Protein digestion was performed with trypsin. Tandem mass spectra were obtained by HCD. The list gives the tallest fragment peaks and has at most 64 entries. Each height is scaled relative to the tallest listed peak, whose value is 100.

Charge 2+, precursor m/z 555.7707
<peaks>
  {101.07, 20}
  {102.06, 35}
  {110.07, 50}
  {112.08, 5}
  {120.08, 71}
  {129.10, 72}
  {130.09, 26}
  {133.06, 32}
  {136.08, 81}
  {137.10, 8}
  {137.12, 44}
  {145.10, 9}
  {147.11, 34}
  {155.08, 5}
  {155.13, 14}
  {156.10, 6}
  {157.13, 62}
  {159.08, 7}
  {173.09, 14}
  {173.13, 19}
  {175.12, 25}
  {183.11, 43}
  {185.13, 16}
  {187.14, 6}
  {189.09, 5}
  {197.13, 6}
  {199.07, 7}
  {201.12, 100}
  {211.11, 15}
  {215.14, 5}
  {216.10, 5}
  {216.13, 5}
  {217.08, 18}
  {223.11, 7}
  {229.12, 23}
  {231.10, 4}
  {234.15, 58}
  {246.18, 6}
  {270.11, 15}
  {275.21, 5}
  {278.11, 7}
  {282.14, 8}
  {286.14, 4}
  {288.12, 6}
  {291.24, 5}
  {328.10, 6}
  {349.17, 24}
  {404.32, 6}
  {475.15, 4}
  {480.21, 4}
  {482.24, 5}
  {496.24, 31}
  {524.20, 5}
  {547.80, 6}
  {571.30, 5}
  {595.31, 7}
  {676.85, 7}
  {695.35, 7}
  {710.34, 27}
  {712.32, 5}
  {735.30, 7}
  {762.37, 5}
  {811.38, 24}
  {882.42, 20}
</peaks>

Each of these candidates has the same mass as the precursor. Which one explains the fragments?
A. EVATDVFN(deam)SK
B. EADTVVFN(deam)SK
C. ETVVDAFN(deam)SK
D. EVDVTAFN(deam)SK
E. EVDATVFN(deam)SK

A, that is, EVATDVFN(deam)SK.

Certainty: 0.99
What each peak is: y1 at 147.11 | y2 at 234.15 | y3 at 349.17 | y4 at 496.24 | y5 at 595.31 | y6 at 710.34 | y7 at 811.38 | y8 at 882.42 | b2 at 229.12 | b7 at 762.37 | y1-H2O at 129.10 | y1-NH3 at 130.09 | y2-H2O at 216.13 | y9-H2O²⁺ at 482.24 | b2-H2O at 211.11 | b3-H2O at 282.14 | a1 at 102.06 | a2 at 201.12 | int(AT-CO) at 145.10 | int(AT-H2O) at 155.08 | int(AT) at 173.09 | int(TD-CO) at 189.09 | int(TD-H2O) at 199.07 | int(TD) at 217.08 | int(ATD-H2O) at 270.11 | int(ATD) at 288.12 | imm. F at 120.08